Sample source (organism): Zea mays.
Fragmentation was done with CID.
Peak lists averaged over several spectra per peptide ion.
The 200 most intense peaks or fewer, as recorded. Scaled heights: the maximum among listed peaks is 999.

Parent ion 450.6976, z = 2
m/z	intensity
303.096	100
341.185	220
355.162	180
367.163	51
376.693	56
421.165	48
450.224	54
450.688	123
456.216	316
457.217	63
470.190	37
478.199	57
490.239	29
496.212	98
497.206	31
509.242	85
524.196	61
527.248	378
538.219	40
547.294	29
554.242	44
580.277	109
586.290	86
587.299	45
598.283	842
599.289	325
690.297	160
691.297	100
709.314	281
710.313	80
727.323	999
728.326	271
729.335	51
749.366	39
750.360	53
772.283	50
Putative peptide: [Acetyl]-MEAADHGK, probability 99%
Molecular formula: C36H57N11O14S; Monoisotopic mass: 899.3807 Da; Backbone bonds with an ion: 5 of 7
Interpreted peaks: 303.10 (b2) | 341.19 (y3) | 355.16 (y7-H2O++) | 450.69 (precursor++) | 456.22 (y4) | 457.22 (y4 13C) | 509.24 (y5-H2O) | 527.25 (y5) | 580.28 (y6-H2O) | 598.28 (y6) | 599.29 (y6 13C) | 709.31 (y7-H2O) | 710.31 (y7-H2O 13C) | 727.32 (y7) | 728.33 (y7 13C) | 729.34 (y7 13C2)